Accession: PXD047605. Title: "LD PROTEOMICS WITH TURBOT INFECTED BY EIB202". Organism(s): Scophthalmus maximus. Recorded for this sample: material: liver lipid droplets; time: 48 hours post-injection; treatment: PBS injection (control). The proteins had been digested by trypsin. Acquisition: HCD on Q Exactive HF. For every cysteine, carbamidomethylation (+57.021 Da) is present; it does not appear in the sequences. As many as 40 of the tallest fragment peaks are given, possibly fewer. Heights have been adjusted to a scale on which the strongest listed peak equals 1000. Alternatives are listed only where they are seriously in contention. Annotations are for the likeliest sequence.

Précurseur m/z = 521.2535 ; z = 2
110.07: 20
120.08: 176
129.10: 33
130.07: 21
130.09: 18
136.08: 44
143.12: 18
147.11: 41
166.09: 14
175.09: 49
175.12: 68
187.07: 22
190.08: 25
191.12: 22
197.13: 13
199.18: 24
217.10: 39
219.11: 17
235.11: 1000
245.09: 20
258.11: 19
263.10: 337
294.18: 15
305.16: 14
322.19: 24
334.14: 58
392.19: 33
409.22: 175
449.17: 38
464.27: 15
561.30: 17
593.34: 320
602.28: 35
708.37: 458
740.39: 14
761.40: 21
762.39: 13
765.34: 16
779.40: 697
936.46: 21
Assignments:
  120.08 Imm-F
  175.12 y1+
  187.07 internal AD
  191.12 internal FA-CO
  219.11 internal FA
  235.11 a2+
  245.09 b2-H2O+
  258.11 internal ADA
  263.10 b2+
  305.16 y2-NH3+
  322.19 y2+
  334.14 b3+
  392.19 y3-NH3+
  409.22 y3+
  449.17 b4+
  593.34 y5+
  708.37 y6+
  761.40 y7-H2O+
  779.40 y7+
Peptide: DFADAISFR
Estimated confidence: very strong, 99%
Formula: C47H68N12O15 | Calculated mass: 1040.4927 Da | Neutral mass: 1040.492 Da